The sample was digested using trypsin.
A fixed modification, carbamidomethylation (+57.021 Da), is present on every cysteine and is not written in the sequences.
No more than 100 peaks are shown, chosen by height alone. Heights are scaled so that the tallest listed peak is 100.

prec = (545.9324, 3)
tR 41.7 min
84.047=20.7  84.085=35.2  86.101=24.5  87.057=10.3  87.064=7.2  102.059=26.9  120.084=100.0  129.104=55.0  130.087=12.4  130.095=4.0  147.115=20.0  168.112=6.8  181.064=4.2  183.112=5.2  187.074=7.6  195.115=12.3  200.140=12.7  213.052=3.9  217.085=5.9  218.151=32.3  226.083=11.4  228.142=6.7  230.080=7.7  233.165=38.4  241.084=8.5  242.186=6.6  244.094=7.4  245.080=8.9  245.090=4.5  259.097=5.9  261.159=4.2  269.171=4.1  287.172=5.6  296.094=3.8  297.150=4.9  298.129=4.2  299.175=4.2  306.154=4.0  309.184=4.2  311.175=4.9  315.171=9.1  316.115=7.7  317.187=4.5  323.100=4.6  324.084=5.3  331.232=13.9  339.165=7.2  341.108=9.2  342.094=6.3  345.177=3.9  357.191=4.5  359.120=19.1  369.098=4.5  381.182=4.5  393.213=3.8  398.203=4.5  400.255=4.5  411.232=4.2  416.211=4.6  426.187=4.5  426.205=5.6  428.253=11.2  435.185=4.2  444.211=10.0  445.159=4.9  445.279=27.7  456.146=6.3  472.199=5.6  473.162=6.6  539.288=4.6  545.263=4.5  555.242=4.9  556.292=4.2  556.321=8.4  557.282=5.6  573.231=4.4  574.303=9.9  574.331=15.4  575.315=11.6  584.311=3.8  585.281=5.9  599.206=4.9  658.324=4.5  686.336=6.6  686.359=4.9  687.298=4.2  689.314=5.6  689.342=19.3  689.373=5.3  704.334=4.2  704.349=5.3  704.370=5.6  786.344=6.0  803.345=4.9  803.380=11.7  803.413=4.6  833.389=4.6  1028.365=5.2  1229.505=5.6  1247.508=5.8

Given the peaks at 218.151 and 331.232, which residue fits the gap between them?
The residue mass of leucine or isoleucine (L/I) is 113.084, which matches the gap of 113.081.

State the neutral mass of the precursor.
1634.775 Da. Working: subtract the proton mass 1.00728 from the m/z, then multiply by 3.

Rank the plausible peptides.
FLKGEEENDENLAK, 0.99

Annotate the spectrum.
{"130.087": "y1-NH3", "147.115": "y1", "200.140": "y2-H2O", "218.151": "y2", "233.165": "a2", "261.159": "b2", "316.115": "GEE internal", "331.232": "y3", "341.108": "END-H2O internal", "345.177": "y6++", "359.120": "END internal", "428.253": "y4-NH3", "444.211": "KGEE internal", "445.279": "y4", "472.199": "DENL internal", "473.162": "NDEN internal", "557.282": "y5-NH3", "575.315": "b5", "686.359": "b6-H2O", "689.342": "y6", "704.370": "b6", "803.380": "y7", "833.389": "b7", "1229.505": "y11-H2O"}

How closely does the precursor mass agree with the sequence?
Calc. m/z 545.9335, error -2.1 ppm.